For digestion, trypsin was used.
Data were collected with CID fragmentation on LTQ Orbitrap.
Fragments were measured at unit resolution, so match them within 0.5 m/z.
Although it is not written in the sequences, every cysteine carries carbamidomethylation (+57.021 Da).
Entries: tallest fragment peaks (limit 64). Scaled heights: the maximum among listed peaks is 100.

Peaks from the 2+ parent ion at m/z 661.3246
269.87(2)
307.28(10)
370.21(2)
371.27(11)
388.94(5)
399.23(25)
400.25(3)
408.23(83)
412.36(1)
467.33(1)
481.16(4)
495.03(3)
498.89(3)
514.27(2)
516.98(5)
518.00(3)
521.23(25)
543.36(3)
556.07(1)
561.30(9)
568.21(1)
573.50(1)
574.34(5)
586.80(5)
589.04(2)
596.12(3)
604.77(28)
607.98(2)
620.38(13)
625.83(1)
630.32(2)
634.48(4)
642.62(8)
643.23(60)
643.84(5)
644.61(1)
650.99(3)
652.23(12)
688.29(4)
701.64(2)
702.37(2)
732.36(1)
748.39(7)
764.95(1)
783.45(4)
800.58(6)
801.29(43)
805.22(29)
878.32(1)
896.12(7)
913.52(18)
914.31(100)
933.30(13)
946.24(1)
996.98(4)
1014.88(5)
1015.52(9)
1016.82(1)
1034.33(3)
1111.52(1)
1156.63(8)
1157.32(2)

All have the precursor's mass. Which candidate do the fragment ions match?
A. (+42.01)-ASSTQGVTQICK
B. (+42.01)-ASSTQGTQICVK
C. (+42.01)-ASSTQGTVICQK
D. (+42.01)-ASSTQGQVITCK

D - (+42.01)-ASSTQGQVITCK.

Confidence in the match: near certain
Matched peaks: y2 = 307.28; b4-H2O = 371.27; b4 = 388.94; y3 = 408.23; y4 = 521.23; y10(2+) = 561.30; b6 = 574.34; y11(2+) = 604.77; y5 = 620.38; p-H2O(2+) = 652.23; b7 = 702.37; y6 = 748.39; b8-H2O = 783.45; b8 = 801.29; y7 = 805.22; b9 = 914.31; y8 = 933.30; b10 = 1015.52